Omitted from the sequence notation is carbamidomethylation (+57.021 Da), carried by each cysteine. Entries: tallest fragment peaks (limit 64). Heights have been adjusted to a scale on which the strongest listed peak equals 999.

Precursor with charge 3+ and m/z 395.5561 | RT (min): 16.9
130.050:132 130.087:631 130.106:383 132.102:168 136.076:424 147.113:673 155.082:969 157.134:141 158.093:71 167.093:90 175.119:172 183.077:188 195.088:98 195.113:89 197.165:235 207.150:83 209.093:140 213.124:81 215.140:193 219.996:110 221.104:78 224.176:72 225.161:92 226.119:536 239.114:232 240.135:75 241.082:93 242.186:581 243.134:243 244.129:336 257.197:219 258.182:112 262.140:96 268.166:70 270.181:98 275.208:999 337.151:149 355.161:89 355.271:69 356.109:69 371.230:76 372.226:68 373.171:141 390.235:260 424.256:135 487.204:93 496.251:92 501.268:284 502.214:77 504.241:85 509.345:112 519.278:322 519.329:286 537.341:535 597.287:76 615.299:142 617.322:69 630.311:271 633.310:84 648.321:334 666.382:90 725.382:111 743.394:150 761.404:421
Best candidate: [-17.0265]-QLAKLEEDKK [70%]
Peak annotations: 147.11 is y1+; 275.21 is y2+; 390.24 is y3+; 519.28 is y4+; 648.32 is y5+; 761.40 is y6+; 424.26 is b4+; 537.34 is b5+; 666.38 is b6+; 130.09 is y1-NH3+; 257.20 is y2-H2O+; 258.18 is y2-NH3+; 372.23 is y3-H2O+; 501.27 is y4-H2O+; 630.31 is y5-H2O+; 743.39 is y6-H2O+; 519.33 is b5-H2O+; 268.17 is a3+; 509.35 is a5+; 215.14 is LE-CO internal; 242.19 is KL internal; 243.13 is LE internal; 244.13 is DK internal; 355.16 is EDK-H2O internal; 371.23 is KLE internal; 373.17 is EDK internal; 487.20 is LEED internal; 502.21 is EEDK internal

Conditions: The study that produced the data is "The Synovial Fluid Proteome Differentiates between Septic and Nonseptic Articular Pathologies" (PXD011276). Species of origin: Equus caballus. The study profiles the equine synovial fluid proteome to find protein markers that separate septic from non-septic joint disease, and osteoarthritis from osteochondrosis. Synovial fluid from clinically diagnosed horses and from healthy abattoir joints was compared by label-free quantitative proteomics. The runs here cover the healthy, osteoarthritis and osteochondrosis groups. Experimental condition: material: synovial fluid; health: osteochondrosis; extract: ProteoMiner low-abundance protein enrichment, on-bead tryptic digest. Proteolysis was carried out with trypsin. Acquisition was done on Q Exactive.